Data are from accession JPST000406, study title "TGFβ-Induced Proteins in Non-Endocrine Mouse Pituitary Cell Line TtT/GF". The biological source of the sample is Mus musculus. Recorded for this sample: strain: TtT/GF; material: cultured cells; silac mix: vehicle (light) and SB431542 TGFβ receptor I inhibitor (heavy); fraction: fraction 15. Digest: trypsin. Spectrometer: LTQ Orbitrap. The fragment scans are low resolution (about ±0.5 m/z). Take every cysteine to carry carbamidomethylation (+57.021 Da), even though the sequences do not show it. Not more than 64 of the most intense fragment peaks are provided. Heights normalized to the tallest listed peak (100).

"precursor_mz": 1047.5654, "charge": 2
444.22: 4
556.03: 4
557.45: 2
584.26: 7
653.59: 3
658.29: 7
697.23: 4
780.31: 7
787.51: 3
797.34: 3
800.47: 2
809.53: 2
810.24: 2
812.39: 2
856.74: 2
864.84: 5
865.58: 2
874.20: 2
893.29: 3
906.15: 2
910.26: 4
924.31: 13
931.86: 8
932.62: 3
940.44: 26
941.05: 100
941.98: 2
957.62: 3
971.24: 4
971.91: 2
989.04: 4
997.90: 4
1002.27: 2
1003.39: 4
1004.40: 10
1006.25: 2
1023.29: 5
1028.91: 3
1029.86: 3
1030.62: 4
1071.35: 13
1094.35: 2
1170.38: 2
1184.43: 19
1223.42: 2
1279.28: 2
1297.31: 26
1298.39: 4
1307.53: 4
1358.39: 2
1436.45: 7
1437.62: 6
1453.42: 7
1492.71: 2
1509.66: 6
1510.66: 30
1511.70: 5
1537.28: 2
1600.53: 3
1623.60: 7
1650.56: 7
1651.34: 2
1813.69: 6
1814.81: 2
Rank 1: VNPCIGGVILFHETLYQK[Label:13C(6)]
Conf.: 99%
Chemical formula: C90[13C]6H150N24O26S; Calculated monoisotopic mass: 2093.1075 Da; Mass error: +4.2 ppm; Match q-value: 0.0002; Observed mass: 2093.116 Da; Residues the ladder does not order: P3-C4, G6-V8, T14-L15, Q17-K18
What each peak is:
y3: 444.22
a5: 556.03
y5: 658.29
b8-NH3: 780.31
b8: 797.34
y14^2: 812.39
b9-NH3: 893.29
y7-H2O: 906.15
b9: 910.26
y7: 924.31
y16-H2O^2: 931.86
y16^2: 941.05
y17^2: 997.90
b10-NH3: 1006.25
b10: 1023.29
y8: 1071.35
b11: 1170.38
y9: 1184.43
y10: 1297.31
y10 iso1: 1298.39
b12: 1307.53
b13: 1436.45
b13 iso1: 1437.62
y13-H2O: 1492.71
a14: 1509.66
y13: 1510.66
y13 iso1: 1511.70
y14: 1623.60
b15: 1650.56
b16: 1813.69
b16 iso1: 1814.81